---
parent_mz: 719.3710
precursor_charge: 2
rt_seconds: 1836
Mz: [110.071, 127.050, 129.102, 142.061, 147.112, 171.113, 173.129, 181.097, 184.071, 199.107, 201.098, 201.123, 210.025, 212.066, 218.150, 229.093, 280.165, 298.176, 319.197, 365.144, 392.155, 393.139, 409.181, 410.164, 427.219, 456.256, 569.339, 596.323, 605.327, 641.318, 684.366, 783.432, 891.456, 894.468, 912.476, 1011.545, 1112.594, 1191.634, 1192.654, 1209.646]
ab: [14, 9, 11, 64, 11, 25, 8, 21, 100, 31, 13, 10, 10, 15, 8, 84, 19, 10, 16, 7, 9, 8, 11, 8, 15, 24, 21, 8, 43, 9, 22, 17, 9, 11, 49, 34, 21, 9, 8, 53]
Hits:
1. (cam)-GNPTVEVDLHTAK - uncertain, 60%
Observed mass: 1436.727 Da
Fragment matches: b2 = 229.093, y11 = 1209.646, y8 = 912.476, y11++ = 605.327, y9 = 1011.545, int. PT = 199.107, int. PT-CO = 171.113, y4 = 456.256, y6 = 684.366, y10 = 1112.594, int. PT-H2O = 181.097, y5 = 569.339, int. PTV-H2O = 280.165, y7 = 783.432, y3 = 319.197, int. PTVE = 427.219, b2-NH3 = 212.066, imm. H = 110.071, a2 = 201.098, y1-H2O = 129.102, y1 = 147.112, b4-H2O = 409.181, y8-H2O = 894.468, int. PTV = 298.176, y2-NH3 = 201.123, y11-H2O = 1191.634, y11-H2O++ = 596.323, y2 = 218.150, b4-NH3 = 410.164

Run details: Experimental condition: material: liver. Digested with trypsin. Fragment ions were generated by HCD.